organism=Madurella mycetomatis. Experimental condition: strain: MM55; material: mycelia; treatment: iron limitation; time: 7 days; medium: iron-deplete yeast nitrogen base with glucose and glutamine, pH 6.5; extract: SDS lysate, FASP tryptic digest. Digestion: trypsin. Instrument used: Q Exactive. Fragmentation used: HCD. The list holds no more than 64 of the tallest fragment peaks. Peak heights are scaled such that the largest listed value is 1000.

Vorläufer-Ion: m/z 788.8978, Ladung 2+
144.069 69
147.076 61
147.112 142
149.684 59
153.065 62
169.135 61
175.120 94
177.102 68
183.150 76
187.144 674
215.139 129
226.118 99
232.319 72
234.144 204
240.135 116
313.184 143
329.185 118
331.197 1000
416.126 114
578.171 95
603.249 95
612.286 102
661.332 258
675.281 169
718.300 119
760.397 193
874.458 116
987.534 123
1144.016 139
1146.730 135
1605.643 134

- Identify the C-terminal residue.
  Lysine, symbol K.

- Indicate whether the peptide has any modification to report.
  Yes. On the peptide: carbamidomethylation on C6 and carbamidomethylation on C11.

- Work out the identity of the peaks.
  y1 +K = 147.112, y2 +S = 234.144, y3 +P = 331.197, y6 +GC(cam)I = 661.332, y7 +V = 760.397, y9 +LN = 987.534, b2 +TL = 215.139, b4 +GG = 329.185, y3-H2O = 313.184, a2 = 187.144

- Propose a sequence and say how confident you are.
  TLGGTC(cam)LNVGC(cam)IPSK
Est. probability: 99%

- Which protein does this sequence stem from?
  Dihydrolipoyl dehydrogenase (MMYC01_204952, A0A175W4E2), residues 74 to 88.

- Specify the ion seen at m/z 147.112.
  The peak at m/z 147.112 is the ion y1, which here means the last residue (K), charge 1+.